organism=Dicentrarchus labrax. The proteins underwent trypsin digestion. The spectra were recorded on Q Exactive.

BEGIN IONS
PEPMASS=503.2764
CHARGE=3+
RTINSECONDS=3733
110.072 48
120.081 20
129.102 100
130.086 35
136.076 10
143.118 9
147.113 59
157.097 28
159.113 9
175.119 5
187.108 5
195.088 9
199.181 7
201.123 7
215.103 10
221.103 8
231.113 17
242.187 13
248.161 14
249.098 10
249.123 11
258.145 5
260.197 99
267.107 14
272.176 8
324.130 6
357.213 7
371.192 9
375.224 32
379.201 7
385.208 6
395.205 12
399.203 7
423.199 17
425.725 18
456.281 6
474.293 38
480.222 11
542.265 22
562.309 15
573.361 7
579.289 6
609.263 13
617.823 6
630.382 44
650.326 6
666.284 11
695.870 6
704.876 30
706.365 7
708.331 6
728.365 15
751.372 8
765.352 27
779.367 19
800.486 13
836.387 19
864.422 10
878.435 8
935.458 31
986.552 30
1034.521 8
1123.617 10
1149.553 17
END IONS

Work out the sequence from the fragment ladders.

Precursor m/z 503.2764, charge 3+, neutral mass 1506.807 Da.

Reading from the C-terminal end, the y series starts at water plus a proton (19.018):
y1 147.113: +128.095 = K
y2 260.197: +113.084 = L/I
y3 375.224: +115.027 = D
y4 474.293: +99.069 = V
y5 573.361: +99.068 = V
y6 630.382: +57.021 = G
y8 800.486: +170.104 = a mass that would fit A + V, or G + L/I
y 986.552: +186.066 = a mass that would fit W, or A + D, or E + G
y 1123.617: +137.065 = H
Subtract the last y ion from the whole peptide (MH+): 384.20 = an unassigned stretch

b ladder, starting at 1.007 for a proton, read from the N-terminus:
b 157.097: +156.090 = a mass that would fit R, or G + V
b 385.208: +228.111 = a mass that would fit D + L/I, or E + V, or M + P
b 579.289: +194.081 = a mass that would fit G + H
b 708.331: +129.042 = E
b 765.352: +57.021 = G
b 878.435: +113.083 = L/I
b 935.458: +57.023 = G
b 1034.521: +99.063 = V

Joining the ladders at b 579.289 and y 986.552: 57.02 = G

The steps fix [156.090 Da][228.111 Da]HGEGLGVVDLK, where a mass stands for residues that they leave open. Mass does not tell L from I, so L stands for either.

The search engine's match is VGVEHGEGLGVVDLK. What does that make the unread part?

- VG: calculated 156.090, observed 156.090
- VE: calculated 228.111, observed 228.111
Peptide mass: 1506.804 Da (calculated).

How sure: high
Peaks accounted for: 129.102 -> a2+, 260.197 -> y2+, 147.113 -> y1+, 110.072 -> imm. H, 630.382 -> y6+, 474.293 -> y4+, 130.086 -> y1-NH3+, 375.224 -> y3+, 935.458 -> b10+, 704.876 -> y14++, 986.552 -> y10+, 157.097 -> b2+, 765.352 -> b8+, 423.199 -> internal GVEH, 562.309 -> y11++, 267.107 -> internal EH, 800.486 -> y8+, 242.187 -> y2-H2O+, 249.098 -> internal EH-H2O, 1123.617 -> y11+, 215.103 -> internal VD, 371.192 -> internal GVVD, 195.088 -> internal HG, 1034.521 -> b11+, 878.435 -> b9+, 573.361 -> y5+, 357.213 -> y3-H2O+, 579.289 -> b6+, 708.331 -> b7+, 456.281 -> y4-H2O+, 385.208 -> b4+, 324.130 -> internal EHG, 695.870 -> y14-H2O++, 617.823 -> y12-H2O++, 187.108 -> internal VD-CO